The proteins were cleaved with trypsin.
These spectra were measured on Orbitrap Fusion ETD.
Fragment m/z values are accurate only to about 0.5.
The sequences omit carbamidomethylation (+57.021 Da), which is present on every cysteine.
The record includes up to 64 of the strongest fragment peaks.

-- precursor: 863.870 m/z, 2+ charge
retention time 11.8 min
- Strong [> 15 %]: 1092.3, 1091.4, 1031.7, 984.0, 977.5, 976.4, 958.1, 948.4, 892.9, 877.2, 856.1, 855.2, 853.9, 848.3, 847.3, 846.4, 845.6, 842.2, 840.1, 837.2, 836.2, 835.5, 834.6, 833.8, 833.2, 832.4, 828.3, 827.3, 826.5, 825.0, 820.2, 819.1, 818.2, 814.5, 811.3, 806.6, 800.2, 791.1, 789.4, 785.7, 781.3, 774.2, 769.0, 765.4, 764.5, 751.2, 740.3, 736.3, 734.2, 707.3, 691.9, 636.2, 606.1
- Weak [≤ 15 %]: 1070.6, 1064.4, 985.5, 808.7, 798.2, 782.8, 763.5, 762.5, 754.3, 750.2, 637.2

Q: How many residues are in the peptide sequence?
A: Its length is 14 residues.

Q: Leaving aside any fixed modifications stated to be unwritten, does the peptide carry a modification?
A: Modifications to report: none.

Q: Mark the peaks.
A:
636.2 y5
751.2 y6 +D
1064.4 y9 +TIV
606.1 b4
877.2 b7 +GTI
976.4 b8 +V
1091.4 b9 +D
734.2 y6-17
736.3 a6
855.2 precursor-18^2
637.2 y5 13C
977.5 b8 13C
1092.3 b9 13C

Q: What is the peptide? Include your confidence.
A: CRCEGTIVDCSNQK
Estimated confidence: very strong

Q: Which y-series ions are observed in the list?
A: y5, y6 and y9.

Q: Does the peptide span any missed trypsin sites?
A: It contains 1, located after R2.

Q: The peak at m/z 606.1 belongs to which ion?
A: Ion b4 is the peak at m/z 606.1: the first 4 residues (CRCE), charge 1+.